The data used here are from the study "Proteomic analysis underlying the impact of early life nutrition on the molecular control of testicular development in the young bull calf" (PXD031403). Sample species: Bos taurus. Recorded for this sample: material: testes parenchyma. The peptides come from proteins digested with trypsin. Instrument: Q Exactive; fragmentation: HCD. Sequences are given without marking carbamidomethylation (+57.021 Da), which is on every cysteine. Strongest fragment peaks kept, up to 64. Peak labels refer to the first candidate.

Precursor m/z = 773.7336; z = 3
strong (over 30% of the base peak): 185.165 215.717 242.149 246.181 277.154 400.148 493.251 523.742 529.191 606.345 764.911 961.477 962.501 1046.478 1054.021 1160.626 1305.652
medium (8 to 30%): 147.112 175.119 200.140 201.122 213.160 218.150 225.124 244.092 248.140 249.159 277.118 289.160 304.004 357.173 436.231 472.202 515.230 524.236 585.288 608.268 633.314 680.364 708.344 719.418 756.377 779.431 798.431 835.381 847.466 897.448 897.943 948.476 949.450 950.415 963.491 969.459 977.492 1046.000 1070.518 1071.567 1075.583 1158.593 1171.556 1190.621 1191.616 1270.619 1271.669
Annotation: 147.11 [y1]; 185.17 [a2]; 200.14 [y2-H2O]; 201.12 [y2-NH3]; 213.16 [b2]; 218.15 [y2]; 515.23 [y10-NH3++]; 523.74 [y10++]; 633.31 [y6]; 680.36 [b8-H2O]; 779.43 [b9-H2O]; 835.38 [y8]; 897.45 [y17++]; 897.94 [y17++ M+1]; 961.48 [y19++]; 1046.48 [y10]; 1054.02 [y21++]; 1160.63 [b12]
Shortlist:
1. LVGQGATAVLLDLPNSDGETQAK and a sodium ion in place of a proton (+21.982 Da), position not fixed by the fragments (prob. 40%)
Observed mass: 2318.179 Da